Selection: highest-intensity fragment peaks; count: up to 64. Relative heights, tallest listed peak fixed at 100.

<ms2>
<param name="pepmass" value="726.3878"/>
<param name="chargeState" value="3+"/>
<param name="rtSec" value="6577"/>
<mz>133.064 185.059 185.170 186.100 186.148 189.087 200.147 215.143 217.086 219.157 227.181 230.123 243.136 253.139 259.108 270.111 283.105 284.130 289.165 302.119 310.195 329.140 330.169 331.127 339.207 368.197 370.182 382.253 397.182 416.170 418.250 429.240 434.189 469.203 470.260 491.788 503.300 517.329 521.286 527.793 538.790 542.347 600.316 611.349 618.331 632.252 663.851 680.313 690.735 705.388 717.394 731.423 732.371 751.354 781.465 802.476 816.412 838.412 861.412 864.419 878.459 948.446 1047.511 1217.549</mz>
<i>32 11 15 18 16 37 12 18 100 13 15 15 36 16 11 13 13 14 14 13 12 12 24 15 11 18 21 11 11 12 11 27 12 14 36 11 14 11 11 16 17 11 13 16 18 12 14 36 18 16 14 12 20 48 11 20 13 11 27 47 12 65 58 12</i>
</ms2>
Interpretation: SELVSIFGPSIVSENDTINR
ID confidence: very high
Mods: none | Chemical formula: C94H153N25O34 | Calculated mass: 2176.1012 Da | Precursor mass error: +18.5 ppm | Intensity explained: 36% | Neutral mass: 2176.142 Da | Order not fixed by the main ion series: S1-E2, S5-I11, T17-I18, N19-R20
What each peak is: a2 189.087, b2 217.086, y2 289.165, b3 330.169, internal SEN 331.127, b4 429.240, y4 503.300, y5-H2O 600.316, b6-H2O 611.349, y5 618.331, y12-H2O++ 663.851, y6 732.371, y7 861.412, y8 948.446, y9 1047.511

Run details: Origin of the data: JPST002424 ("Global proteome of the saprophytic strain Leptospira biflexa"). Sample conditions: organism: Leptospira biflexa; strain: serovar Patoc strain Patoc 1 (Paris); fraction: gel section 9. The peptides result from digestion with trypsin. Which instrument? Q Exactive.